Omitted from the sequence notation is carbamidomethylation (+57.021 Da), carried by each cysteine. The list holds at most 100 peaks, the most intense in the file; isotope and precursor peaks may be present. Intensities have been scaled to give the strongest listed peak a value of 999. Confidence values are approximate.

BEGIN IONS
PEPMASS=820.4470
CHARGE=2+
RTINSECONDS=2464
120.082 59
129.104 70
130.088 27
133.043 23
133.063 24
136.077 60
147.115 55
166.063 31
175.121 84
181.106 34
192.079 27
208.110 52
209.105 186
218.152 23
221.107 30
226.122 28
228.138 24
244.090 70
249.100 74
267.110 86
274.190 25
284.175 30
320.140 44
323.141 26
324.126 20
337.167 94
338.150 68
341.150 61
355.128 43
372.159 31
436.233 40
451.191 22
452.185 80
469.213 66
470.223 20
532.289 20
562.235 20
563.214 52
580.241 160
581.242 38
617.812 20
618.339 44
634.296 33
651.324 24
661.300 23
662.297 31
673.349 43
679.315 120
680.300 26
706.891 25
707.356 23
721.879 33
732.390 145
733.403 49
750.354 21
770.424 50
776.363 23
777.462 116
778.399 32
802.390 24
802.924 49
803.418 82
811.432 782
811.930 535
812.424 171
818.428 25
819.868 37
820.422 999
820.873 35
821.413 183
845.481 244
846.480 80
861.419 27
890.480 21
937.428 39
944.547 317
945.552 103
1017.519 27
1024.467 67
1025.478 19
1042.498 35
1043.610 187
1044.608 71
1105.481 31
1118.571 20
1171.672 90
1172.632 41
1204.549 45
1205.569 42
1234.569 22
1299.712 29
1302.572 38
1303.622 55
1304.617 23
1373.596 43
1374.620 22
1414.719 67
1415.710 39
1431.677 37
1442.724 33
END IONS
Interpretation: QPDQQVVINCAIVR
Probability: 99%
PTMs: only the fixed ones | Elemental formula: C69H118N22O22S | Precursor mass error: +17.2 ppm | Explained intensity: 45% | Source protein: Vasodilator-stimulated phosphoprotein (VASP, P50552) | Taxon: Homo sapiens | Neutral mass: 1638.879 Da | Residues whose order the peaks leave open: Q1-P2, C10-I12
Peak annotations:
175.121 → y1+ +R
274.190 → y2+ +V
618.339 → y5+ +CAI
732.390 → y6+ +N
845.481 → y7+ +I
944.547 → y8+ +V
1043.610 → y9+ +V
1171.672 → y10+ +Q
1299.712 → y11+ +Q
226.122 → b2+ +QP
341.150 → b3+ +D
469.213 → b4+ +Q
208.110 → b2-H2O+
323.141 → b3-H2O+
324.126 → b3-NH3+
451.191 → b4-H2O+
452.185 → b4-NH3+
580.241 → b5-NH3+
679.315 → b6-NH3+
890.480 → b8-H2O+
811.432 → prec-H2O++
228.138 → int QV
133.043 → imm(C(cam))
581.242 → b5-NH3+ M+1
811.930 → prec-H2O++ M+1
846.480 → y7+ M+1
945.552 → y8+ M+1
1044.608 → y9+ M+1

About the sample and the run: organism=Homo sapiens. Conditions of this sample: strain: HK-2; material: cells; treatment: sodium oxalate. The digest was prepared with trypsin. Spectra were acquired by HCD fragmentation; the instrument was Q Exactive.